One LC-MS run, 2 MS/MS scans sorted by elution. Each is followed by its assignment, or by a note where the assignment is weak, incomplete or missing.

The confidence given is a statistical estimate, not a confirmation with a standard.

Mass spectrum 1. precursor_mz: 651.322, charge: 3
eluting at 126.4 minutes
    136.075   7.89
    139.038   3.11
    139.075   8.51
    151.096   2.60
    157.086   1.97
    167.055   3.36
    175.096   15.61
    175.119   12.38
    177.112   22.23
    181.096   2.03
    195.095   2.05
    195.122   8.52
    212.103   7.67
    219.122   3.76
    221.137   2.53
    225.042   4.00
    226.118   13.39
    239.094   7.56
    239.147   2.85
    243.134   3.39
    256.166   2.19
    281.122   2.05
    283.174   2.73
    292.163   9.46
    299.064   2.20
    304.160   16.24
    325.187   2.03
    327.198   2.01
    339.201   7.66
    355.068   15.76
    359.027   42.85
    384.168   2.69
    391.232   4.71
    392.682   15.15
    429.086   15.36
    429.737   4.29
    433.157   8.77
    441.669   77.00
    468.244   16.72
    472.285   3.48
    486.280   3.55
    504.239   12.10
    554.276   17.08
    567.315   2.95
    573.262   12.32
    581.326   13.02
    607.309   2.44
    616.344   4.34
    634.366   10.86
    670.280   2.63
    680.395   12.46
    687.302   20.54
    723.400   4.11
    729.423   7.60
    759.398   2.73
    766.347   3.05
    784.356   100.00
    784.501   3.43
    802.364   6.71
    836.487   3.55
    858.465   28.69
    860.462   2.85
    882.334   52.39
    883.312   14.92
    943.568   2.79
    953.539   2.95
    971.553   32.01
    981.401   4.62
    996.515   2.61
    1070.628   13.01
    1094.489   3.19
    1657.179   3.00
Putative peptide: YKVPQLEIVPNS[+79.9663]AEER
Reliability: almost certain
Not ruled out: n/a
Bonds covered: 10 of 15
Matched peaks:
Imm-Y	136.075
y1+	175.119
internal-PN	212.103
internal-PQ	226.118
internal-LE	243.134
b2+	292.163
y2+	304.160
internal-VPQ	325.187
internal-PQL	339.201
b3+	391.232
y7-H3PO4++	392.682
b7++	429.737
y7-NH3++	433.157
y7++	441.669
internal-PQLE	468.244
b8++	486.280
y4+	504.239
y5-H3PO4+	573.262
internal-PQLEI	581.326
b5+	616.344
internal-PQLEIV	680.395
y6-H3PO4+	687.302
b6+	729.423
y7-H3PO4+	784.356
b7+	858.465
y7+	882.334
b8-H2O+	953.539
b8+	971.553
y8+	981.401
y9-H3PO4+	996.515
b9+	1070.628
y9+	1094.489

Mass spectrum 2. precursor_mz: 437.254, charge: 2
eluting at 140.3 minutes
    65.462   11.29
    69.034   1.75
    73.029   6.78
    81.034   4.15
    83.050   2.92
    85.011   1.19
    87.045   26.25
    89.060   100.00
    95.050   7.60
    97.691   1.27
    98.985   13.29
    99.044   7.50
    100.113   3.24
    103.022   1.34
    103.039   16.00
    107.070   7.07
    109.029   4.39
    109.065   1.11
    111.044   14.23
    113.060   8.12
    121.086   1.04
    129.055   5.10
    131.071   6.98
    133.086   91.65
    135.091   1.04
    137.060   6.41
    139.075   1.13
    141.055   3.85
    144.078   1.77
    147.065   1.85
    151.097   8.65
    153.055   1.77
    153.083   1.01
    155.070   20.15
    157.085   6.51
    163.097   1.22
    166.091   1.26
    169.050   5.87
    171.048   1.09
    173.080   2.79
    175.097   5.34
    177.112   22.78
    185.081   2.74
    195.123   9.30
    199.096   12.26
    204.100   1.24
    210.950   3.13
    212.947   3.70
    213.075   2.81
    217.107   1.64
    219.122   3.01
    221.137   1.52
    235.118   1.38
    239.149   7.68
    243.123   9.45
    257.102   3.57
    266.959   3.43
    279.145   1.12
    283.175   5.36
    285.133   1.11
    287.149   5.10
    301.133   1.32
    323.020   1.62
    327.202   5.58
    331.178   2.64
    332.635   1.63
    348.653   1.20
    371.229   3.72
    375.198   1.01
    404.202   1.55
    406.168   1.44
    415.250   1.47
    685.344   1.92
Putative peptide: none found

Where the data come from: organism=Arabidopsis thaliana. Conditions of this sample: material: seedling nuclei; time: 10 days old; genotype: DEK3-GFP wild type; treatment: GFP immunoprecipitation; extract: anti-GFP pull-down of cross-linked nuclear extract. Proteolysis was carried out with trypsin. Spectra were recorded on Q Exactive using HCD fragmentation.